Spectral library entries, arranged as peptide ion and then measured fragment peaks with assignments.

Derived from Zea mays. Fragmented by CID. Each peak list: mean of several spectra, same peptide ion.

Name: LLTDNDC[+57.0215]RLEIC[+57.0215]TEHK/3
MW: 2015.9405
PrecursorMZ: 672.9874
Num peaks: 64
227.172 68 b2
284.168 53 y2
394.189 50 y6²⁺
413.689 27
461.214 71
514.262 79 y4
551.532 27
557.659 51
560.221 69
567.158 33
571.766 79
577.170 53
584.306 52
591.924 78
593.798 49
597.923 97
598.257 128
600.773 63
623.620 58
625.264 51
628.309 58
639.299 24
657.974 61
666.977 85 parent-H2O³⁺
667.313 280 parent-NH3³⁺
667.639 182 parent-NH3³⁺ 13C
669.338 21
675.196 55
675.737 26
700.664 27
708.184 33
708.881 23
725.294 64
745.383 97
746.353 34
771.303 48
787.365 40 y6
787.844 189 y12²⁺
789.864 37
804.899 72
832.325 75 b7
845.370 76 y13²⁺
845.854 118
851.390 23
856.872 54
860.390 26
879.365 55
886.888 179 y14-H2O²⁺
887.374 44 y14-NH3²⁺
887.875 135
895.883 999 y14²⁺
896.114 52
897.781 26
898.779 49
900.880 25
901.373 53
904.820 37
952.419 373 y15²⁺
953.912 78
973.497 27
1044.432 39
1118.483 23
1128.461 37
1476.556 39
Certainty: very strong

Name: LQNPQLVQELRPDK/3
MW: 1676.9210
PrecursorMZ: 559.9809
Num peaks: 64
295.131 112
306.179 109
339.202 83 internal PQL
340.199 80
359.184 160 y3
432.259 116
441.579 95 y11³⁺
475.197 90
477.213 87
479.245 505
514.284 105
517.243 96
546.239 82
547.273 368
549.801 153
550.240 110
551.766 93
552.296 97
554.961 96
563.286 139 b5-H2O
567.245 94
569.784 80
581.295 148 b5
604.335 116 y10-H2O²⁺
611.352 729
613.339 206 y10²⁺
628.331 127
628.369 321 y5
645.320 157
646.342 401
653.346 122 y11-NH3²⁺
661.865 999 y11²⁺
663.379 189
667.364 128
672.841 95
710.379 166 y12-NH3²⁺
718.885 299 y12²⁺
719.384 340 y12²⁺ 13C
725.448 196
739.363 102
745.409 343
746.398 99
750.354 85
750.869 113
751.347 124
757.356 100
757.408 382
757.413 343 y6
758.869 336
774.410 131
832.388 82
840.459 103
853.555 84
860.434 547
862.454 155
868.451 109
872.440 141
885.464 771 y7
951.522 111
957.482 139
984.538 243 y8
985.528 146 y8 13C
1097.611 255 y9
1098.612 327 y9 13C
Certainty: very strong

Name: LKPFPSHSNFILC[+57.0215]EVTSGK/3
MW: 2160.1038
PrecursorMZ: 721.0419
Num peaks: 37
242.180 69 b2
392.210 46 y4
447.220 38 y8²⁺
491.276 35 y5
504.759 20 b9²⁺
514.747 26
578.289 42 b10²⁺
578.793 54 b10²⁺ 13C
620.315 45 y6
620.837 37
634.833 89 b11²⁺
640.640 200 y17³⁺
653.294 17 internal PFPSHS
657.637 29
683.335 54 y18³⁺
683.673 93 y18³⁺ 13C
691.374 53 b12²⁺
691.882 53 b12²⁺ 13C
715.356 53 parent-NH3³⁺
746.352 17 y13²⁺
767.337 21
780.344 159 y7
782.358 32
811.888 69
817.412 24
838.397 212 y15²⁺
893.426 197 y8
911.932 60 y16²⁺
912.428 77 y16²⁺ 13C
914.408 49
951.447 31 y17-H2O²⁺
951.952 53 y17-H2O²⁺ 13C
960.457 999 y17²⁺
1006.509 38 y9
1007.516 38 y9 13C
1027.483 27
1155.579 16 b10
Certainty: very strong

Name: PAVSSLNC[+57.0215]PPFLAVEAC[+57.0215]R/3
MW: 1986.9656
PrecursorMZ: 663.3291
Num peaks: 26
314.181 178
406.180 142 y3
415.190 281
442.223 125 b5
463.716 247
512.244 124
535.218 408 y4
555.310 248 b6
561.289 134
580.291 938 y10²⁺
634.288 681 y5
642.310 166
669.348 278 b7
698.355 150
705.325 999 y6
738.364 234
801.378 146 y7-NH3
818.408 771 y7
829.377 689 b8
871.874 157
872.379 200
965.472 263 y8
1062.525 413 y9
1159.582 164 y10
1160.590 169 y10 13C
1170.541 134 b11
Certainty: very strong

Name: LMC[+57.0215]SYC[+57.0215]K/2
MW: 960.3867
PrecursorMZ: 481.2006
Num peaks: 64
187.140 42
217.133 45 a2
245.123 35
289.129 47 y2-H2O
307.140 155 y2
324.095 48
379.101 24 internal MC[+57.0215]S
386.199 29
393.112 62
402.235 41
411.192 25
424.212 35
432.711 40
450.237 45
470.198 186 y3
471.748 54
472.199 30
503.237 189
503.310 112
527.238 40
530.296 110
543.158 58
545.248 229
557.229 249 y4
559.199 74
571.152 36 internal C[+57.0215]SYC[+57.0215]
572.143 28
589.290 43
599.333 38
603.314 26
614.340 38
622.320 24
632.353 133
637.824 84
648.295 23
659.341 97
666.299 91
670.254 23
699.252 30 y5-H2O
700.235 112 y5-NH3
702.237 23
713.363 29
717.259 999 y5
718.329 100
719.255 122
728.358 22
729.344 48
732.373 48
733.282 51
745.436 246
746.369 856
757.284 32
766.371 152
777.346 53
779.388 77
794.406 38
816.362 71
833.413 32
848.297 568 y6
848.374 58
850.294 112
859.450 39
860.461 108
863.428 145
Certainty: very strong